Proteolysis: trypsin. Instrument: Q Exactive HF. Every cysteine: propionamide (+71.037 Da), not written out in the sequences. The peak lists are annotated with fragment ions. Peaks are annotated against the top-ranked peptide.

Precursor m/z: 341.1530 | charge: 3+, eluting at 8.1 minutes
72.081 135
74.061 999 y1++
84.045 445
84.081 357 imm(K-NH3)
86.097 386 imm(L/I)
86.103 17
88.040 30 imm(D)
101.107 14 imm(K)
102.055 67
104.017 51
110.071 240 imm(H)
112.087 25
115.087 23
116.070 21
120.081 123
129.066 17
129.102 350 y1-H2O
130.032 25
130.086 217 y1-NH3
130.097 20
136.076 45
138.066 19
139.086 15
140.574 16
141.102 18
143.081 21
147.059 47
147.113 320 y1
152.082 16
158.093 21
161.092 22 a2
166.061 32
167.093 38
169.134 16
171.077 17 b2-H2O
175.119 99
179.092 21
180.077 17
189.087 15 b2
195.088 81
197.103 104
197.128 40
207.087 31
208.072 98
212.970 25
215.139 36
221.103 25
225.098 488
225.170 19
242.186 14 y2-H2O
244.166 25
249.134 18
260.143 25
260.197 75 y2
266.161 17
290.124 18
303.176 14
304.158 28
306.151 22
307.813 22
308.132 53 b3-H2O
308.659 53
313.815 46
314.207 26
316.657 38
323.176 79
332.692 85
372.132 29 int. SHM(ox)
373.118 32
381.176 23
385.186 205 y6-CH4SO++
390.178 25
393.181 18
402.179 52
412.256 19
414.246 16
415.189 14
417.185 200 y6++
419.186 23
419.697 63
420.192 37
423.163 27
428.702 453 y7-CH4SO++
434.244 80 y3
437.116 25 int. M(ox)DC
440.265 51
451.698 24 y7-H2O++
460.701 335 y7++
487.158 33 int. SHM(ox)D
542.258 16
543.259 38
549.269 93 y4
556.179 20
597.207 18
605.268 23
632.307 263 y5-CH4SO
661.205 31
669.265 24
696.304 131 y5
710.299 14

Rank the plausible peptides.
{"TSHM(ox)DCIK": "99%"}

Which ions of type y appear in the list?
y1, y2, y3, y4, y5, y6 and y7.

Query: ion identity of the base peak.
The peak at m/z 74.061 is y1++: the last residue (K), charge 2+.

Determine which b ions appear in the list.
b2.